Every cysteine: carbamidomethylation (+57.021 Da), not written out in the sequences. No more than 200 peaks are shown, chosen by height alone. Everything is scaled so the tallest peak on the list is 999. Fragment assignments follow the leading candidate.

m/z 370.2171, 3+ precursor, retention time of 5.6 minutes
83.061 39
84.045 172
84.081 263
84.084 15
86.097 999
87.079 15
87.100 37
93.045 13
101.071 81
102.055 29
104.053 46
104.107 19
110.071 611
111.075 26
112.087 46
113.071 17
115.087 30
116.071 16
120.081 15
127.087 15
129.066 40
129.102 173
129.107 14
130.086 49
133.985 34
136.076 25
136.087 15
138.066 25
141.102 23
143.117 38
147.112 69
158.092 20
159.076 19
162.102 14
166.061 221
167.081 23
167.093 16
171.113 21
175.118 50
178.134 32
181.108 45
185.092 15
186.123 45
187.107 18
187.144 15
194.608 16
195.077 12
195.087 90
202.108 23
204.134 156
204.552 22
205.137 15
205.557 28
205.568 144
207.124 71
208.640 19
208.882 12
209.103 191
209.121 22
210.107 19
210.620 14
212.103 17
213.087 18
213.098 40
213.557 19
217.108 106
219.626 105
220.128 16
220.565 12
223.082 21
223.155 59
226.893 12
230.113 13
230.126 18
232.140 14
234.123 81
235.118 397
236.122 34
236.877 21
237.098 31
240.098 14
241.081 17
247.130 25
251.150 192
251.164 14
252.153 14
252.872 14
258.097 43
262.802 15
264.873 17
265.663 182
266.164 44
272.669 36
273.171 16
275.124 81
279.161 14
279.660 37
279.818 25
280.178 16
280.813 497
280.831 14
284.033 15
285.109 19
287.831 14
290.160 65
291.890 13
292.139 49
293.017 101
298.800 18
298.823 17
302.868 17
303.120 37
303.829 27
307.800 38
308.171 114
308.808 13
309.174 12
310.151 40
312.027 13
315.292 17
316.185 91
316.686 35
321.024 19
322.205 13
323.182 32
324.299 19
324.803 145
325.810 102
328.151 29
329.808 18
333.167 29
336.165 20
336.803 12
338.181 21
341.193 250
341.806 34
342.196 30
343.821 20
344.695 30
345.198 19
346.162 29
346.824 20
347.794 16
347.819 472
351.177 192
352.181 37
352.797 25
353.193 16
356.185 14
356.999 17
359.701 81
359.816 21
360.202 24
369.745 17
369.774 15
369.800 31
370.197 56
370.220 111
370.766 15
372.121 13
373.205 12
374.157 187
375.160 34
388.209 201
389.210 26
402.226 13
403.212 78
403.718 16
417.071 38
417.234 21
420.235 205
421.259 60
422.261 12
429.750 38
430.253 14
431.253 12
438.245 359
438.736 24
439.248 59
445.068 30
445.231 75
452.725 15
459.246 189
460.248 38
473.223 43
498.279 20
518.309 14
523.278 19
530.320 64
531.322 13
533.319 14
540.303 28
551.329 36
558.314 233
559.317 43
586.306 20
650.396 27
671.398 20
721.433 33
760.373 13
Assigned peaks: no ion series assigned
Matches: no peptide assigned
Measured neutral mass: 1107.629 Da

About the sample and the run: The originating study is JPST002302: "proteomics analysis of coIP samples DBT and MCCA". The sample was sourced from Mus musculus. Experimental condition: genotype: wild type; treatment: IgG control pull-down. Protease used: trypsin. The instrument in this experiment was Q Exactive; ions were fragmented by HCD.